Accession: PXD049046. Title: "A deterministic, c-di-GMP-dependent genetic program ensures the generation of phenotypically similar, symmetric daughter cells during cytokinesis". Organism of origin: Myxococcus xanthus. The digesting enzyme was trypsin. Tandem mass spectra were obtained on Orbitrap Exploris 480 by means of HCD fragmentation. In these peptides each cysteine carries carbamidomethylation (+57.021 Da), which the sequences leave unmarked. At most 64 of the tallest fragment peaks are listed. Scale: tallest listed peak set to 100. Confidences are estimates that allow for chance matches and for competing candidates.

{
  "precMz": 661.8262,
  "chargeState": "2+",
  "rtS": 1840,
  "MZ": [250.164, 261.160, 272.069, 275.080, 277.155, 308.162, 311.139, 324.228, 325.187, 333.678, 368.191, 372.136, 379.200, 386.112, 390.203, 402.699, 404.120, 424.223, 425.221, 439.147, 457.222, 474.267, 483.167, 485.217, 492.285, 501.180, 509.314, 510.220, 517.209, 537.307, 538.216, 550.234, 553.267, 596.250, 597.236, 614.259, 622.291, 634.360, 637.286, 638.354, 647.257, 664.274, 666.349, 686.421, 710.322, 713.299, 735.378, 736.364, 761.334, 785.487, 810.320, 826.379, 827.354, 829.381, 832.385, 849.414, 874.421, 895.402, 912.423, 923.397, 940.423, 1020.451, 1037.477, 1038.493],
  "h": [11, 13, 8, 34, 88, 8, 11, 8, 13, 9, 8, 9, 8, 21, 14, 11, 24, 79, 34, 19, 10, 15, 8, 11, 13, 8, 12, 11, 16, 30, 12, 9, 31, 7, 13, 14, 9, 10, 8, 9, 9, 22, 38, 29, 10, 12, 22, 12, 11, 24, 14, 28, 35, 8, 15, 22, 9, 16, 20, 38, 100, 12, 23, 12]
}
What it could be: {"IYFIECNPLPG": "almost certain, 99%"}
PTMs: only the fixed ones
Monoisotopic mass: 1321.6377 Da
Explained intensity: 52%
Backbone bonds with an ion: 7 of 10
Termini: one end was not made by the enzyme
Order not fixed by the main ion series: I1-Y2, L9-G11
Fragment matches: 277.16 is b2, 424.22 is b3, 537.31 is b4, 666.35 is b5, 826.38 is b6, 940.42 is b7, 1037.48 is b8, 923.40 is b7-NH3, 1020.45 is b8-NH3, 509.31 is a4, 638.35 is a5, 912.42 is a7, 325.19 is internal-NPL, 372.14 is internal-CNP, 386.11 is internal-ECN-H2O, 390.20 is internal-FIE, 404.12 is internal-ECN, 485.22 is internal-CNPL, 501.18 is internal-ECNP, 517.21 is internal-IECN, 550.23 is internal-FIEC, 553.27 is internal-YFIE